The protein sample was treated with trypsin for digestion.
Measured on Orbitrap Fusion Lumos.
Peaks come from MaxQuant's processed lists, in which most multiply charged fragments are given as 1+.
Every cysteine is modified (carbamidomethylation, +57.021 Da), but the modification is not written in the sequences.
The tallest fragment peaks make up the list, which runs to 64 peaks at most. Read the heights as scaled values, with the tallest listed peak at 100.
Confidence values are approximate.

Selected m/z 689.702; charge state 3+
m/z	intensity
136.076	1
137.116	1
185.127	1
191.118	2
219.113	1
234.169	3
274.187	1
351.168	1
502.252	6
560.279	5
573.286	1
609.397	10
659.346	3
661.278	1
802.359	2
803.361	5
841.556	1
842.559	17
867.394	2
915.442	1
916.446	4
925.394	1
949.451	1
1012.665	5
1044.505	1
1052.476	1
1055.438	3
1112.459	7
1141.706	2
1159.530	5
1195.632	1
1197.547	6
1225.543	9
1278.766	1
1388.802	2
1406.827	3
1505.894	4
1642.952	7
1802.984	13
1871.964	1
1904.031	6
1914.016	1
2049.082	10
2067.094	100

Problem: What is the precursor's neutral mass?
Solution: 2066.084 Da, the result of (m/z minus 1.00728) times 3.

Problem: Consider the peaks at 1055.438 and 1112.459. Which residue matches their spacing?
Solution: The distance between the peaks is 57.021, which fits the residue mass of glycine (G), 57.021.

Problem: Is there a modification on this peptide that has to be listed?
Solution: Yes, the peptide carries a heavy SILAC label on K12 and a heavy SILAC label on R17.

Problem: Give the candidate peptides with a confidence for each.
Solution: YTCHVQHEGLPK[+8.0142]PLTLR[+10.0083] (confidence 0.99)

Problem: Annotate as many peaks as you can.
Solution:
mz,ion
185.127,y1
609.397,y5
842.559,y7
1012.665,y9
1141.706,y10
1278.766,y11
1406.827,y12
1505.894,y13
1642.952,y14
1802.984,y15
1904.031,y16
661.278,b5
1055.438,b8
1112.459,b9
1225.543,b10
1197.547,a10
2067.094,prec
502.252,HVQH internal
136.076,immonium Y